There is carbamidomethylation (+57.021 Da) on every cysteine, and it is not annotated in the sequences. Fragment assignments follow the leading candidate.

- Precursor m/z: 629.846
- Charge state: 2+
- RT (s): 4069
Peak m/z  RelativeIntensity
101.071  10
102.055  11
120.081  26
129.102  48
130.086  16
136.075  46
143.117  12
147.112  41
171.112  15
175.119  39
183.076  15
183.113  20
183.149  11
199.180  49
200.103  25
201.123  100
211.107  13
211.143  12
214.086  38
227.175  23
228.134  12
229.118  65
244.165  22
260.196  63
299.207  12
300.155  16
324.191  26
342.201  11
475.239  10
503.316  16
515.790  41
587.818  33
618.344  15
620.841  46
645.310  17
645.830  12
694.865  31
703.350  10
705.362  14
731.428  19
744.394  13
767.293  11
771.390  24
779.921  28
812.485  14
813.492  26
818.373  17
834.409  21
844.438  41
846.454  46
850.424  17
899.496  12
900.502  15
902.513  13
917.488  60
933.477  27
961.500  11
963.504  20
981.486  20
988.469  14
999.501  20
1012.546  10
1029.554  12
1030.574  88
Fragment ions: y1 +K 147.11, y2 +L 260.20, y4 +KD 503.32, y5 +D 618.34, y6 +L 731.43, y7 +D 846.45, y8 +A 917.49, y9 +L 1030.57, y9++ 515.79, b2 +EV 229.12, b3 +L 342.20, b9 999.50, y1-H2O 129.10, y1-NH3 130.09, b2-H2O 211.11, b3-H2O 324.19, b9-H2O 981.49, a1 102.06, a2 201.12, precursor-H2O++ 620.84, LAD internal 300.16
Candidate sequences:
- EVLADLDKDLK (confidence 99%)
Mods: none
Explained intensity: 47%
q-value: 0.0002
Measured neutral mass: 1257.677 Da
Order not fixed by the main ion series: E1-V2, K8-D9

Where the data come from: Taxon: Marchantia polymorpha. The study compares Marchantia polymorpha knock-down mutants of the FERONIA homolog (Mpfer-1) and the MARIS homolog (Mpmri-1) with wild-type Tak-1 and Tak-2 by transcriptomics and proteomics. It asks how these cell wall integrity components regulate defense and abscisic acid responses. Sample details: run type: fraction series; material: thallus with rhizoids; pooled conditions: Tak-1, Tak-2, Mpfer-1, Mpmri-1; extract: strong cation exchange fractionation; fraction: SCX fraction 7. The enzyme used for digestion was trypsin. Instrument used: Q Exactive Plus. Fragmentation used: HCD.